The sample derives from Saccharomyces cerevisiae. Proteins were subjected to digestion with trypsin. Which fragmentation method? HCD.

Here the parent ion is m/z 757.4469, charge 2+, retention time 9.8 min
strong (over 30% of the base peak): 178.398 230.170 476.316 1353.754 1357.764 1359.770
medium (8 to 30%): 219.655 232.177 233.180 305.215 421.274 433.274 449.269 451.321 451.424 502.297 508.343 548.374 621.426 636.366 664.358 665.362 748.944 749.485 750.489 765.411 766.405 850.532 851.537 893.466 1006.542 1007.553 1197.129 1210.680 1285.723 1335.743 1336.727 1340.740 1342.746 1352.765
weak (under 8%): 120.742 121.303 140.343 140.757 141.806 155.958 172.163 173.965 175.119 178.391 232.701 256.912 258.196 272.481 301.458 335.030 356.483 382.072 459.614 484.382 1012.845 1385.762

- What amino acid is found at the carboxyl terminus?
  It is lysine (K).

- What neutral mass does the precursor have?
  Result 1512.879 Da; calc: (m/z − 1.00728) × 2.

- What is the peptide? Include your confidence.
  [TMTpro]-GSSQTQLGK[TMTpro]
How sure: 0.99

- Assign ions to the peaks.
  893.47 -> b6; 508.34 -> y2; 621.43 -> y3; 451.32 -> y1; 305.22 -> cleaved tag; 636.37 -> a4; 449.27 -> b2; 850.53 -> y5; 765.41 -> b5; 1006.54 -> b7; 749.49 -> y4; 421.27 -> a2; 664.36 -> b4

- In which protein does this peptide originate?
  [PIN+] prion protein RNQ1 (RNQ1, P25367), residues 85 to 93.